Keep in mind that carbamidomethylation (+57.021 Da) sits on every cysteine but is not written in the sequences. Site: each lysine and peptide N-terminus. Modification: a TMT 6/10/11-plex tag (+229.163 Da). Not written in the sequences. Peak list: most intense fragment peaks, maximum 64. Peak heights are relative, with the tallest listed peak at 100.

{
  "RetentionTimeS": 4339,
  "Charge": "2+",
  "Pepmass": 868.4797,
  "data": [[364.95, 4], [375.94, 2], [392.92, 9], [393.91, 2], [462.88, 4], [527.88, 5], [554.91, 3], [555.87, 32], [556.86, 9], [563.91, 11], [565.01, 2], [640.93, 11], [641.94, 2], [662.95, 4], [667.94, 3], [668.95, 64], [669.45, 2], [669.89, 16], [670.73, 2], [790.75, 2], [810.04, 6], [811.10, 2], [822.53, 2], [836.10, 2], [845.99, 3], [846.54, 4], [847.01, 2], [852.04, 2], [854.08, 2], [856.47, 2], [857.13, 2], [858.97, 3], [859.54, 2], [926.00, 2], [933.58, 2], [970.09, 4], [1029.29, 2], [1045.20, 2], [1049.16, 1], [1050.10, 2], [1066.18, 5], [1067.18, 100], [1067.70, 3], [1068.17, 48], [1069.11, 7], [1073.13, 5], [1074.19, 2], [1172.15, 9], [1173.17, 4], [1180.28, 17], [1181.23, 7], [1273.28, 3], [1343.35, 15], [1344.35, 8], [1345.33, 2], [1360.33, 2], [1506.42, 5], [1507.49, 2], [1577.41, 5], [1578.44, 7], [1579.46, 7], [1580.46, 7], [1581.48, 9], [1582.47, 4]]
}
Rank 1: YYLPCFVTSK (99%)
Calculated monoisotopic mass: 1734.9421 Da
Bond coverage: 9 of 9
Residues whose order the peaks leave open: none
Fragment matches:
375.94  y(1)
462.88  y(2)
563.91  y(3)
662.95  y(4)
810.04  y(5)
970.09  y(6)
1067.18  y(7)
1180.28  y(8)
1343.35  y(9)
392.92  b(1)
555.87  b(2)
668.95  b(3)
926.00  b(5)
1073.13  b(6)
1172.15  b(7)
1273.28  b(8)
1360.33  b(9)
1049.16  y(7)-H2O
1050.10  y(7)-NH3
364.95  a(1)
527.88  a(2)
640.93  a(3)
393.91  b(1) 13C
556.86  b(2) 13C
565.01  y(3) 13C
811.10  y(5) 13C
1074.19  b(6) 13C
1173.17  b(7) 13C
1181.23  y(8) 13C
1344.35  y(9) 13C

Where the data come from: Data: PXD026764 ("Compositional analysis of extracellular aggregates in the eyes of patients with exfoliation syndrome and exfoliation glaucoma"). Biological source: Homo sapiens. Sample conditions: material: lens capsule; fraction: 40% acetonitrile elution step. The protease here was trypsin. For these measurements the instrument was Orbitrap Fusion and fragmentation was done by CID. Fragments were measured at unit resolution, so match them within 0.5 m/z.